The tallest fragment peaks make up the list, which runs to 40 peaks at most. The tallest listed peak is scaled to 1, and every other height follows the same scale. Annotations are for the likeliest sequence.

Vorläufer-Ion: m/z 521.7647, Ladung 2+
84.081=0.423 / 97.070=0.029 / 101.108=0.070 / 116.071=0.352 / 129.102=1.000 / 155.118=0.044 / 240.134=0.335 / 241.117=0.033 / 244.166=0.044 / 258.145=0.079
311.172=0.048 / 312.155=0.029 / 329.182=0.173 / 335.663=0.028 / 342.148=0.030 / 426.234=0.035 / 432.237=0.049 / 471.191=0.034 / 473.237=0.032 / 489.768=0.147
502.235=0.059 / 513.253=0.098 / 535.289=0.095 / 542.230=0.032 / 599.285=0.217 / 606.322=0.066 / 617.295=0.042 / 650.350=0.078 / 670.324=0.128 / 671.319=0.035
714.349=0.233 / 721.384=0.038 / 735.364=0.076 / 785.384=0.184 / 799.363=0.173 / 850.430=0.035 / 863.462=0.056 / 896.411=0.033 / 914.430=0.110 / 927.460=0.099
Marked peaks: 116.071: y_1+, 244.166: y_2+, 617.295: y_5+, 714.349: y_6+, 785.384: y_7+, 914.430: y_8+, 258.145: b_2+, 329.182: b_3+, 426.234: b_4+, 670.324: b_6+, 335.663: b_6++, 799.363: b_7+, 927.460: b_8+, 502.235: y_4-H2O+, 599.285: y_5-H2O+, 650.350: y_6-CH4SO+, 721.384: y_7-CH4SO+, 850.430: y_8-CH4SO+, 896.411: y_8-H2O+, 240.134: b_2-H2O+, 241.117: b_2-NH3+, 311.172: b_3-H2O+, 312.155: b_3-NH3+, 606.322: b_6-CH4SO+, 735.364: b_7-CH4SO+, 863.462: b_8-CH4SO+, 101.108: a_1+, 489.768: p-CH4SO++, 513.253: p-NH3++, 342.148: int(PPM(+15.99)), 471.191: int(PPM(+15.99)E), 84.081: immonium K-NH3
Matches:
- KEAPPM(+15.99)EKP: firm
Modifications: oxidation on M6
Precursor mass error: -1.6 ppm
Share of listed intensity explained: 73%
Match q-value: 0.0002
Protein match: Small ribosomal subunit protein uS19 (RPS15, P62841)
Residues: 65-73
Observed mass: 1041.515 Da
Order taken from the database: P5-M6

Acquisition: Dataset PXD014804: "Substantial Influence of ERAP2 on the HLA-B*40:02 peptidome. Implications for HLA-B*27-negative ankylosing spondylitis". The analysed material came from Homo sapiens. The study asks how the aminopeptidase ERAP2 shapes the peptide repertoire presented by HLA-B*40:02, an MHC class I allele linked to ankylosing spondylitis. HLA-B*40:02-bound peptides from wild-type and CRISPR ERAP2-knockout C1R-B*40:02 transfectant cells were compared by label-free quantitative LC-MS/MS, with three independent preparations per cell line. The sample: strain: HMy2.C1R transfected with HLA-B*40:02; material: B lymphoblastoid cells; extract: HLA class I-bound peptides (W6/32 immunoaffinity, acid elution). Digestion: none; peptides measured without protease treatment. Instrument used: Q Exactive. Fragmentation used: HCD.